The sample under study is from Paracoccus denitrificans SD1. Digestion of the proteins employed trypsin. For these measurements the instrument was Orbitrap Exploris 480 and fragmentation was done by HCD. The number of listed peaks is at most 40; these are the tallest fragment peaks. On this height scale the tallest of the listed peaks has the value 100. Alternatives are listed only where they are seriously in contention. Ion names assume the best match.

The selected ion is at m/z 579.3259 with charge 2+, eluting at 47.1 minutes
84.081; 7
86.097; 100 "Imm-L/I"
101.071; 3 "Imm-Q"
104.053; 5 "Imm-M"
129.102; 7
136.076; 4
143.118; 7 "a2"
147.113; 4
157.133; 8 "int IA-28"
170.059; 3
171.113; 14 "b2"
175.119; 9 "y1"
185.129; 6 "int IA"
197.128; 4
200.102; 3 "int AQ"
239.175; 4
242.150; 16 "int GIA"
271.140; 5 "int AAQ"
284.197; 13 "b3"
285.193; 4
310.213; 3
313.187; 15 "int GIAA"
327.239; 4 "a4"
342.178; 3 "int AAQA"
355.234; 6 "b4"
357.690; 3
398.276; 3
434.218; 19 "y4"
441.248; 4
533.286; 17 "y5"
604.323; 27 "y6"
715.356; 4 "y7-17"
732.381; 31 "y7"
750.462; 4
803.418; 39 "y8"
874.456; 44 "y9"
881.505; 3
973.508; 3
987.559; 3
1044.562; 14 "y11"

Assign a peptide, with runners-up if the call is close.
IGIAAQAVGMAR (prob. 0.99)

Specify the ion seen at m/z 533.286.
m/z 533.286 is identified as y5, representing the last 5 residues (VGMAR), charge 1+.

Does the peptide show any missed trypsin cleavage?
Missed sites: 0.

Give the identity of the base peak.
m/z 86.097 represents Imm-L/I, namely the immonium ion of leucine or isoleucine.

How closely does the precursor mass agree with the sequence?
theoretical_mz=579.3266; error=-1.2 ppm.